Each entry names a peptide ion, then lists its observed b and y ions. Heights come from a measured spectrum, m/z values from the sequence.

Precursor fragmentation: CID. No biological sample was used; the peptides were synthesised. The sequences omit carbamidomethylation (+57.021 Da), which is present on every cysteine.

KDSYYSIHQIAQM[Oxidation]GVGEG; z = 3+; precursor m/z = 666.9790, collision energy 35
869.417:100 <b15²⁺>,897.928:22 <b16²⁺>,791.372:11 <b13²⁺>,819.883:11 <b14²⁺>,717.854:10 <b12²⁺>,
653.825:8 <b11²⁺>,618.306:8 <b10²⁺>,262.103:4 <y3>,565.229:4 <y6>,857.404:3 <b7>,
571.767:3 <y11²⁺>,935.917:3 <y17²⁺>,693.287:2 <y7>,764.324:2 <y8>,244.129:2 <b2>,
878.404:1 <y16²⁺>,561.764:1 <b9²⁺>,628.309:1 <y12²⁺>,418.193:1 <y5>,744.320:1 <b6>,
877.408:1 <y9>,962.449:1 <b17²⁺>,361.172:1 <y4>,753.356:1 <y14²⁺>,494.225:1 <b4>,
994.463:1 <b8>,1005.467:1 <y10>,1142.526:1 <y11>,429.206:1 <b7²⁺>,205.082:1 <y2>,
331.161:1 <b3>,329.148:1 <b5²⁺>,1122.521:1 <b9>,1306.643:1 <b11>,247.616:1 <b4²⁺>,
1235.605:1 <b10>

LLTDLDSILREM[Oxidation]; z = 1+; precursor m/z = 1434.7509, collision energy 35
764.397:100 <y6>,992.508:88 <y8>,1269.705:58 <b11>,1140.662:27 <b10>,1107.535:5 <y9>,
984.561:5 <b9>,1208.583:5 <y10>,758.393:4 <b7>,879.424:4 <y7>,871.477:4 <b8>,
1321.667:1 <y11>,564.281:1 <y4>,677.365:1 <y5>

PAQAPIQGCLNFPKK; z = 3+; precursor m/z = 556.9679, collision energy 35
750.903:100 <y13²⁺>,651.355:87 <y11²⁺>,686.874:87 <y12²⁺>,786.422:65 <y14²⁺>,963.508:37 <y8>,
368.193:33 <b4>,297.156:24 <b3>,578.330:24 <b6>,519.329:21 <y4>,482.258:20 <y8²⁺>,
465.246:20 <b5>,372.261:18 <y3>,633.372:18 <y5>,746.456:16 <y6>,546.287:13 <y9²⁺>,
706.388:12 <b7>,169.097:9 <b2>,906.487:8 <y7>,373.732:8 <y6²⁺>,1091.567:7 <y9>,
453.747:7 <y7²⁺>,923.440:5 <b9>,602.829:4 <y10²⁺>,761.895:3 <b14²⁺>,763.410:3 <b8>,
1297.636:2 <b12>,1301.703:2 <y11>,1036.524:2 <b10>,317.190:2 <y5²⁺>,1150.567:1 <b11>,
260.168:1 <y4²⁺>,1204.651:1 <y10>,1372.741:1 <y12>

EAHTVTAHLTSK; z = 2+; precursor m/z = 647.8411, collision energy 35
639.310:100 <b6>,547.801:20 <y10²⁺>,757.420:13 <y7>,957.536:10 <y9>,856.489:8 <y8>,
585.336:3 <y5>,338.146:3 <b3>,574.788:3 <b11²⁺>,656.373:2 <y6>,320.158:2 <b6²⁺>,
335.193:2 <y3>,583.320:2 <y11²⁺>,448.277:2 <y4>,439.194:2 <b4>,960.490:2 <b9>,
538.262:2 <b5>,847.406:1 <b8>,710.347:1 <b7>,1061.537:1 <b10>,234.145:1 <y2>,
531.272:1 <b10²⁺>,1148.569:1 <b11>,479.272:1 <y9²⁺>,424.206:1 <b8²⁺>,1094.595:1 <y10>,
1165.632:1 <y11>,328.690:1 <y6²⁺>,201.087:1 <b2>,379.214:1 <y7²⁺>

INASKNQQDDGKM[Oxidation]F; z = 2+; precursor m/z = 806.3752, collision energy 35
1114.512:100 <b10>,999.485:95 <b9>,692.812:79 <y12²⁺>,723.836:78 <b13²⁺>,1299.629:65 <b12>,
613.265:59 <y5>,728.292:49 <y6>,498.238:44 <y4>,749.833:37 <y13²⁺>,1098.452:35 <y9>,
884.458:32 <b8>,313.122:25 <y2>,657.293:21 <y11²⁺>,650.318:21 <b12²⁺>,756.400:18 <b7>,
1226.547:13 <y10>,1313.579:10 <y11>,984.409:10 <y8>,1171.534:8 <b11>,299.171:6 <b3>,
514.298:5 <b5>,492.708:4 <y8²⁺>,1384.616:4 <y12>,386.203:3 <b4>,856.351:2 <y7>

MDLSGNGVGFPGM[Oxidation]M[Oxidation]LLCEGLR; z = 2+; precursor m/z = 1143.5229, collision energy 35
1308.611:100 <y11>,1512.701:48 <y13>,978.435:18 <b10>,920.431:17 <y17²⁺>,634.298:13 <y5>,
1075.488:12 <b11>,1455.679:11 <y12>,1007.501:11 <y8>,747.382:9 <y6>,1211.558:9 <y10>,
1668.791:7 <y15>,1020.489:7 <y19²⁺>,1611.769:7 <y14>,774.345:7 <b8>,860.466:6 <y7>,
1652.748:6 <b16>,891.920:6 <y16²⁺>,474.267:6 <y4>,806.388:5 <y14²⁺>,1279.545:5 <b13>,
963.947:5 <y18²⁺>,1154.537:5 <y9>,728.343:5 <y12²⁺>,654.809:4 <y11²⁺>,1132.509:4 <b12>,
675.277:4 <b7>,831.367:4 <b9>,606.283:4 <y10²⁺>,447.191:4 <b4>,1839.855:3 <y17>,
1539.664:3 <b15>,1078.003:2 <y20²⁺>,504.212:2 <b5>,345.224:2 <y3>,1782.834:2 <y16>,
1426.580:2 <b14>,618.255:1 <b6>,1926.887:1 <y18>,1941.821:1 <b18>,1812.779:1 <b17>,
360.159:1 <b3>

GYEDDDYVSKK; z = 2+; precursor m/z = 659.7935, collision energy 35
969.452:100 <y8>,549.751:69 <y9²⁺>,1098.495:68 <y9>,624.372:64 <y5>,739.398:52 <y6>,
854.425:51 <y7>,362.240:30 <y3>,631.283:27 <y10²⁺>,221.092:21 <b2>,461.308:16 <y4>,
695.216:15 <b6>,580.189:13 <b5>,957.347:12 <b8>,485.230:10 <y8²⁺>,465.162:9 <b4>,
858.279:7 <b7>,427.716:7 <y7²⁺>,350.135:6 <b3>,1044.379:5 <b9>,275.208:4 <y2>,
1172.474:4 <b10>,370.203:4 <y6²⁺>,312.689:1 <y5²⁺>,1261.558:1 <y10>